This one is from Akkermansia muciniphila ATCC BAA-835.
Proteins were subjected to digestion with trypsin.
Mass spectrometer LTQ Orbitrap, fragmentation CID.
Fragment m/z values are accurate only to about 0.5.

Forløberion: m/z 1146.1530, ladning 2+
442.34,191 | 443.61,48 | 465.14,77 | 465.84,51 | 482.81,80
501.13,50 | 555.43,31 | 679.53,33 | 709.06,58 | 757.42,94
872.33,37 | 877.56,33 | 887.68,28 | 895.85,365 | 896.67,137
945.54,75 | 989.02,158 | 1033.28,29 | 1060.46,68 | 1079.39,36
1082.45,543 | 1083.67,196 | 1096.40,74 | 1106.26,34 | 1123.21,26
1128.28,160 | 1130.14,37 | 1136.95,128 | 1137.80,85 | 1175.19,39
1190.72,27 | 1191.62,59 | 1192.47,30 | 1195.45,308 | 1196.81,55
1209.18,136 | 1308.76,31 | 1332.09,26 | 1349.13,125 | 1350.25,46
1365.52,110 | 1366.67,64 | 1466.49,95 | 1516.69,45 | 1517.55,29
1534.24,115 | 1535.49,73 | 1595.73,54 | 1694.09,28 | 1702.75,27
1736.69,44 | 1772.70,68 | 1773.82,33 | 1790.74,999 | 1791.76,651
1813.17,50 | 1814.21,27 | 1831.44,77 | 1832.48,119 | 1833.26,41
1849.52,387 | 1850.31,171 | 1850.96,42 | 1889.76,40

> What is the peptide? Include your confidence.
QSVSVPVQTGILPIDAMIPIGR
P(correct): 90%
Could also be: n/a

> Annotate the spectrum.
442.34  y4+
482.81  b5-H2O+
501.13  b5+
757.42  y7+
872.33  y8+
895.85  y17++
945.54  y18++
989.02  y19++
1079.39  b11-NH3+
1082.45  y10+
1096.40  b11+
1136.95  p-H2O++
1191.62  b12-H2O+
1195.45  y11+
1209.18  b12+
1365.52  y13+
1366.67  y13+ 13C
1466.49  y14+
1516.69  b15-H2O+
1736.69  b17+
1772.70  y17-H2O+
1790.74  y17+
1791.76  y17+ 13C
1849.52  b18+
1889.76  y18+

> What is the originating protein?
ATP synthase subunit alpha (atpA, B2UNX6), residues 136 to 157.